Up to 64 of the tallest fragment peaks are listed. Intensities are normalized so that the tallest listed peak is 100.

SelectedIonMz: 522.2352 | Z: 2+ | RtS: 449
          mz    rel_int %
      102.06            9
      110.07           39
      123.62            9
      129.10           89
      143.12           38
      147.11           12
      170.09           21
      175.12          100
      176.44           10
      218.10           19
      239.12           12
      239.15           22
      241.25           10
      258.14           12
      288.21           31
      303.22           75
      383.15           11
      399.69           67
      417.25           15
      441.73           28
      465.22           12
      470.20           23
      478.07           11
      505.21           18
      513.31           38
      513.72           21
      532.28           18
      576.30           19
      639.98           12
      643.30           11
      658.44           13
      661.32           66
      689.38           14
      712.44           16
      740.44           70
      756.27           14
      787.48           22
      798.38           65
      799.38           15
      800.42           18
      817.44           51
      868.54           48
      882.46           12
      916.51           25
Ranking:
#1 NMHEDEIR, very high
Elemental formula: C41H66N14O16S
Precursor error: +5.4 ppm
Explained intensity: 39%
Cleavages seen: 7 of 7
Protein: Transcriptional regulator (C3Y92_19325, A0A4P6HPP5)
Residues: 20-27
Neutral mass: 1042.456 Da
Order not fixed by the main ion series: none
Fragment assignments: 102.06 -> imm. E | 110.07 -> imm. H | 175.12 -> y1 | 218.10 -> a2 | 288.21 -> y2 | 383.15 -> b3 | 399.69 -> y6²⁺ | 417.25 -> y3 | 465.22 -> y7²⁺ | 513.72 -> parent-NH3²⁺ | 532.28 -> y4 | 643.30 -> y5-H2O | 661.32 -> y5 | 756.27 -> b6 | 798.38 -> y6

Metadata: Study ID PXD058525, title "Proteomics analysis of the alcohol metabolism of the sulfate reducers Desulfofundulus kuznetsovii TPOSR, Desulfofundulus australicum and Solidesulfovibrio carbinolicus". Experimental condition: material: cells; genotype: wild type; treatment: electron donor: ethanol; dose: 20 mM; medium: sulfate basal medium with cobalt and vitamin B12; time: mid-exponential phase. Enzymatic digestion was performed using trypsin. Spectra were acquired by HCD fragmentation; the instrument was Orbitrap Exploris 480.